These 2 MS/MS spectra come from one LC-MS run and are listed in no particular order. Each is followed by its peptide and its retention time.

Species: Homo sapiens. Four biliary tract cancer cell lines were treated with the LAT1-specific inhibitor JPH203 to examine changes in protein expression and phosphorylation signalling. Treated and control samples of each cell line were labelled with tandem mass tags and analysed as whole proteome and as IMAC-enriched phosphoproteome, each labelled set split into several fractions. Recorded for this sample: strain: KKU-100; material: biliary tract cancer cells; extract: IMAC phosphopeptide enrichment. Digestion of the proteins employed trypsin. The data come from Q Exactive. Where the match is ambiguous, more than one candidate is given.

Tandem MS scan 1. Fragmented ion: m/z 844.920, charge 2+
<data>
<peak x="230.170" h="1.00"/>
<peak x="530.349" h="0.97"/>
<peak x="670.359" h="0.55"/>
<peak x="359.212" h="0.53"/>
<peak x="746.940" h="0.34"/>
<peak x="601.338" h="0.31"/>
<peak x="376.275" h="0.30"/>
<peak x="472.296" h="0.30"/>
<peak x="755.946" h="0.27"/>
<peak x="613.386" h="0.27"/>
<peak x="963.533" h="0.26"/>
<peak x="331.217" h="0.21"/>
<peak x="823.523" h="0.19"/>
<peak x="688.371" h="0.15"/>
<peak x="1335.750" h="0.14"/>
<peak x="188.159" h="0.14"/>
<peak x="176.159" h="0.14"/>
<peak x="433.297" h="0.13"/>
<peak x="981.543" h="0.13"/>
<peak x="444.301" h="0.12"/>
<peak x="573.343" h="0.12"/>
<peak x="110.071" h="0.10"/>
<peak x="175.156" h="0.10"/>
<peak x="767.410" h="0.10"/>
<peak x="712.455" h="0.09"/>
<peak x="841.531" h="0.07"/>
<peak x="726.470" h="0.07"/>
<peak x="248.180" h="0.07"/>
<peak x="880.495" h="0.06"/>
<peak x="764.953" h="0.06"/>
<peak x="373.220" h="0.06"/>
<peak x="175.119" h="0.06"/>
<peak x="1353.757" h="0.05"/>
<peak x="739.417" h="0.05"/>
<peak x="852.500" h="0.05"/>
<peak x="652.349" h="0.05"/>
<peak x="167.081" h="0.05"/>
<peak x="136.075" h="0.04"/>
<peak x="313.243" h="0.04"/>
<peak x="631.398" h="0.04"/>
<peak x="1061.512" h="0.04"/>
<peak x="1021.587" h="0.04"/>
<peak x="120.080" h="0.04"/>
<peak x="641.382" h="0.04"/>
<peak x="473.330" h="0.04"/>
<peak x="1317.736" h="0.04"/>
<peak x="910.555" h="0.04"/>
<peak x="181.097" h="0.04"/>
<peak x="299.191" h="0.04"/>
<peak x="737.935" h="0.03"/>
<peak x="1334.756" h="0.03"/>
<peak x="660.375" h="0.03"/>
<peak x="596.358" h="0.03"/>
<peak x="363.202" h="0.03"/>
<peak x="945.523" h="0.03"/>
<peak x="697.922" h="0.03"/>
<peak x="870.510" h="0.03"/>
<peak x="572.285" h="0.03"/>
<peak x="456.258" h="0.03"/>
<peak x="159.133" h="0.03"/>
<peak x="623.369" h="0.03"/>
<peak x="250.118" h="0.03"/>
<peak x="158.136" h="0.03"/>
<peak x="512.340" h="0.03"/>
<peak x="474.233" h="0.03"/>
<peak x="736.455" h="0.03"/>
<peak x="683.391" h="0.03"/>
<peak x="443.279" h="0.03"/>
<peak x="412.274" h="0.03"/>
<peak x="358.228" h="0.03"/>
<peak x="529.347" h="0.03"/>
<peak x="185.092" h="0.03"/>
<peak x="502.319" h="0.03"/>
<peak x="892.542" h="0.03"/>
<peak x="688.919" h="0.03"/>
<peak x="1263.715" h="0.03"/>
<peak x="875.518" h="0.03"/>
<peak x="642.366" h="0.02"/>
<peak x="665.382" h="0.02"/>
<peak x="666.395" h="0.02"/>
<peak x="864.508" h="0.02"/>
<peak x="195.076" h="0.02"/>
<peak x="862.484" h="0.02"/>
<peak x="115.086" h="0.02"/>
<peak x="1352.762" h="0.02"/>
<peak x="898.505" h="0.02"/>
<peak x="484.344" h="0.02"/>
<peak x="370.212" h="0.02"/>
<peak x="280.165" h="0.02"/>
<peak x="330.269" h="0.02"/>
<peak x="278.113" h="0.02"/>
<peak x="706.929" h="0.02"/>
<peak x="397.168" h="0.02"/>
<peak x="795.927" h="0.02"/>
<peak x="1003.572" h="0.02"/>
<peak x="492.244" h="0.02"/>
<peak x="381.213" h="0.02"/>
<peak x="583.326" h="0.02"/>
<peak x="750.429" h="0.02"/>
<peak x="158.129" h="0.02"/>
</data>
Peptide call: [TMT6plex]-ELES[Phospho]PLT[Phospho]PGK[TMT6plex], very strong, 99%
Annotation: 230.170 = cleaved tag, 530.349 = y3, 670.359 = b4-H3PO4, 359.212 = b1, 601.338 = b3, 376.275 = y1, 472.296 = b2, 613.386 = y4-H3PO4, 331.217 = a1, 823.523 = y6-H3PO4, 433.297 = y2, 444.301 = a2, 573.343 = a3, 767.410 = b5-H3PO4, 726.470 = y5-H3PO4, 880.495 = b6-H3PO4, 1061.512 = b7-H3PO4, 512.340 = y3-H2O, 795.927 = prec-H3PO4(2+), 583.326 = b3-H2O
tR = 63.0 min

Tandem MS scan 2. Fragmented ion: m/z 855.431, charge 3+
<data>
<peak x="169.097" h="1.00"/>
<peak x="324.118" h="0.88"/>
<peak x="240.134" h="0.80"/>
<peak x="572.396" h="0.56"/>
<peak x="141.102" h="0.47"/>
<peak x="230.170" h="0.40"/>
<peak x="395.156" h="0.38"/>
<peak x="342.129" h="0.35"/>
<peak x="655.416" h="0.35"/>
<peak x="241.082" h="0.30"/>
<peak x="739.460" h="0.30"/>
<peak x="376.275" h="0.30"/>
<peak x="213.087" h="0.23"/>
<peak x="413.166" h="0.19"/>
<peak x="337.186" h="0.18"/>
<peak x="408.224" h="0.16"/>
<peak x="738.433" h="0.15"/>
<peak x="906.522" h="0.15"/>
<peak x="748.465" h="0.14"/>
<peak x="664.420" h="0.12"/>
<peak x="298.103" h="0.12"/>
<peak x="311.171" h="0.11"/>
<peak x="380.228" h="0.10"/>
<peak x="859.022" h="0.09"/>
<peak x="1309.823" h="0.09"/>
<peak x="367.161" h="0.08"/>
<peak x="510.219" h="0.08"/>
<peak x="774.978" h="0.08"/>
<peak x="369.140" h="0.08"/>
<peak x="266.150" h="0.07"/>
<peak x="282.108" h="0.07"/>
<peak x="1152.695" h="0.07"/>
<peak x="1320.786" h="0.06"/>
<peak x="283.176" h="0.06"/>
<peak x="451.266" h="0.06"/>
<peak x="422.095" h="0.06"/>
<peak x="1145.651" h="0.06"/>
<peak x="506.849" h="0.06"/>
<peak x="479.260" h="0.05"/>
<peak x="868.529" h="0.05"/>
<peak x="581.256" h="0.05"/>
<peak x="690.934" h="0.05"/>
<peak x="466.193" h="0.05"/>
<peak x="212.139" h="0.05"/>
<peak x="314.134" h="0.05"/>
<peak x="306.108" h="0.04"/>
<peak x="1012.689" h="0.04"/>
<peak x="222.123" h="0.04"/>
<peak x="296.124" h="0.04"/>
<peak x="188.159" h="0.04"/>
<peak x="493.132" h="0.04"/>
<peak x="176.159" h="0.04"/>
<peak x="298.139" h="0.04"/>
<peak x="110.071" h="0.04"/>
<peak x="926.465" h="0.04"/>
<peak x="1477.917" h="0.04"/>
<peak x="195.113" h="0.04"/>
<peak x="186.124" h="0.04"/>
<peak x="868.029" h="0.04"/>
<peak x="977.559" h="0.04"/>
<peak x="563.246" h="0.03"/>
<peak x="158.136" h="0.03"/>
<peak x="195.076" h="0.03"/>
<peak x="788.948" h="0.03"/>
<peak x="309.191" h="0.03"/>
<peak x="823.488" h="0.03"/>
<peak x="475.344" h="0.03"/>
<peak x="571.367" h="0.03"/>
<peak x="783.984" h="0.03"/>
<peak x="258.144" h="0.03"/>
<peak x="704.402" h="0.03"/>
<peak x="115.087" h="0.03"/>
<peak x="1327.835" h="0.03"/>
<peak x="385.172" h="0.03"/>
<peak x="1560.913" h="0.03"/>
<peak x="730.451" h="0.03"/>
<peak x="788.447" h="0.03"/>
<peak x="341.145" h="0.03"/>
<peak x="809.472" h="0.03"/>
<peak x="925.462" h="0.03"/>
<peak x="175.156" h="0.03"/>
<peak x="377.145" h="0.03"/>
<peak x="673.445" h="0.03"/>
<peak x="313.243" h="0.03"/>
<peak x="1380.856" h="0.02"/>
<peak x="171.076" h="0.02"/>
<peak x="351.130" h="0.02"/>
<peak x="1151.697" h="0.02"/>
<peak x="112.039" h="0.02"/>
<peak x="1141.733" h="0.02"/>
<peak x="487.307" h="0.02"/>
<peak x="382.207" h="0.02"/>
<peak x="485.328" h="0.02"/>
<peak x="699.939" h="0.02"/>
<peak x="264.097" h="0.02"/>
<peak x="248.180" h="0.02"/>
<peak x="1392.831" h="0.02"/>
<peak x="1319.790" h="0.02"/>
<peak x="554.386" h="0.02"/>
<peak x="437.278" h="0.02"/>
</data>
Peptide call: [Acetyl]-S[Phospho]ETAPAAPAAPAPAEK[TMT6plex]T[Phospho]PVK[TMT6plex], strong, 95%
Annotation: 240.134 = APA internal, 572.396 = y3, 230.170 = cleaved tag, 342.129 = b3-H3PO4, 655.416 = y8-H3PO4(2+), 241.082 = b2-H3PO4, 739.460 = y10-H3PO4(2+), 376.275 = y1, 413.166 = b4-H3PO4, 337.186 = PAAP internal, 408.224 = PAAPA internal, 311.171 = APAA internal, 859.022 = y13-H3PO4(2+), 1309.823 = y8-H3PO4, 510.219 = b5-H3PO4, 774.978 = y11-H3PO4(2+), 266.150 = PAP internal, 422.095 = b3-H2O, 506.849 = y5-H3PO4(2+), 479.260 = PAAPAA internal, 581.256 = b6-H3PO4, 690.934 = y9-H3PO4(2+), 1012.689 = y5-H3PO4, 493.132 = b4-H2O, 298.139 = PAE internal, 1477.917 = y10-H3PO4, 788.948 = y10(2+) iso1, 823.488 = PAPAEK[TMT6plex] internal, 475.344 = y2, 571.367 = y6-H3PO4(2+), 704.402 = y8(2+), 788.447 = y10(2+), 1380.856 = y9-H3PO4, 1141.733 = y6-H3PO4, 554.386 = y3-H2O
tR = 57.7 min